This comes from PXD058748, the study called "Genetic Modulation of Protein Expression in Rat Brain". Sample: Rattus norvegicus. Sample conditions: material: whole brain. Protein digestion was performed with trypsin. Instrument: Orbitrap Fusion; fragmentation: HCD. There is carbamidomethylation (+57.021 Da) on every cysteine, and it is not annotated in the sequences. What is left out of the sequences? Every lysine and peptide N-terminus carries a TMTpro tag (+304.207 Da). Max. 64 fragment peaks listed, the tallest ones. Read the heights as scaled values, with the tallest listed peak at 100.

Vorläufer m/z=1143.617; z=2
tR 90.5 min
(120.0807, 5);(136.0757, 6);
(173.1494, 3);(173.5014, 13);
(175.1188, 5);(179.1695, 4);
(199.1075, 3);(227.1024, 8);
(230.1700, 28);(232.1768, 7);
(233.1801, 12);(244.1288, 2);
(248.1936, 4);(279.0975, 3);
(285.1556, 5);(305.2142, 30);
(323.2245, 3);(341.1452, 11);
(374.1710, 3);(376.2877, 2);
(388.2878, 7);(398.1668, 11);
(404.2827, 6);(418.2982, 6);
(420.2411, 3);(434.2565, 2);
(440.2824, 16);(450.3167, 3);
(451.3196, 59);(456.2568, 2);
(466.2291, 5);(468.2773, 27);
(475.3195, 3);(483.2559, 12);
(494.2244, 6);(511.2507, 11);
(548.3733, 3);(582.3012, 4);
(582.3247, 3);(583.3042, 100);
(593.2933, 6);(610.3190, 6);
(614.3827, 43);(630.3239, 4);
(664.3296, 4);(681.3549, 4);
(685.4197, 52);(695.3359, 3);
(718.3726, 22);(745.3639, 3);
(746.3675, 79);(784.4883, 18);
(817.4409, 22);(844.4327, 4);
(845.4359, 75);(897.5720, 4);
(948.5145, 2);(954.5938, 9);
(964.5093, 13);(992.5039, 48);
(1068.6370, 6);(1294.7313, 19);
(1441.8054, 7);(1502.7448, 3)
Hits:
  YDYVFPENGLVAYK | 99%
PTMs: only the fixed ones | Molecular formula: C97[13C]14H162N18[15N]4O29 | Explained intensity: 80% | Bonds covered: 12 of 13 | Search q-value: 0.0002 | Protein match: Phosphomannomutase (Pmm2, B5DF46) | Observed mass: 2285.219 Da | Order not shown by the fragments: P6-E7
Peaks accounted for: 583.3042: b2; 746.3675: b3; 845.4359: b4; 451.3196: y1; 685.4197: y3; 992.5039: b5; 614.3827: y2; 305.2142: tag ion; 468.2773: b1; 817.4409: a4; 718.3726: a3; 1294.7313: y9; 784.4883: y4; 440.2824: a1; 964.5093: a5; 341.1452: internal-PEN; 398.1668: internal-PENG; 511.2507: internal-PENGL; 954.5938: y6; 227.1024: internal-PE; 1441.8054: y10; 1068.6370: y7; 136.0757: Y immonium; 610.3190: internal-PENGLV; 285.1556: internal-NGL; 120.0807: F immonium; 897.5720: y5; 279.0975: internal-DY; 199.1075: internal-PE-CO; 374.1710: internal-FPE; 1502.7448: b10